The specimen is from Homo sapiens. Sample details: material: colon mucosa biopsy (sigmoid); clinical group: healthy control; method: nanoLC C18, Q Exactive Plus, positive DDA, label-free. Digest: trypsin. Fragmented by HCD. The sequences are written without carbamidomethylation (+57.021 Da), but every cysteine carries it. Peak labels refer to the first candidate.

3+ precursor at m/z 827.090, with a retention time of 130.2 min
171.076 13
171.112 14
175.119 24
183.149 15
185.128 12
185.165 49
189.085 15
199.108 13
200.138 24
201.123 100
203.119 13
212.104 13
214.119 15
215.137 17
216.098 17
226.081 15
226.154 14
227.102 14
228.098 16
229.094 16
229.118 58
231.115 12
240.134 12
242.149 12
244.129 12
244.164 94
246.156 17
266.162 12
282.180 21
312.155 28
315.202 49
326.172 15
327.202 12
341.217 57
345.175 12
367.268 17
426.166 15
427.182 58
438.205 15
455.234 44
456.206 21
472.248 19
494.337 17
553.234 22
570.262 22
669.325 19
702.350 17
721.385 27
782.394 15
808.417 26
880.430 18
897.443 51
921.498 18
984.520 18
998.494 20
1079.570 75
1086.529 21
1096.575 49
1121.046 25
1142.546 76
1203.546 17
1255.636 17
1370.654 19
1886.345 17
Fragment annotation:
455.234: y4
570.262: y5 +D
669.325: y6 +V
998.494: y9 +TDI
1142.546: y11 +GS
1255.636: y12 +I
341.217: b3 +VLQ
897.443: b8
266.162: y2-H2O
438.205: y4-NH3
553.234: y5-NH3
880.430: b8-NH3
185.165: a2
327.202: int LVN
Potential peptides: {"VLQNNNVDLVNIGSTDIVDGNHK via the M+1 peak": "55%", "VLQNNNVDLVN[Deamidated]IGSTDIVDGNHK": "30%", "something unlisted": "15%"}
Source protein: Dystrophin (DMD, P11532); Location: 83-105; Taxon: Homo sapiens; Measured neutral mass: 2478.248 Da (M+1 peak)
Probably mixed in: DLTSGVGTLSGSYVAPK, 2+, precursor 826.43. Ions: b2 229.118, y2 244.164, y3 315.202, y7 721.385, y8 808.417, y9 921.498, y11 1079.570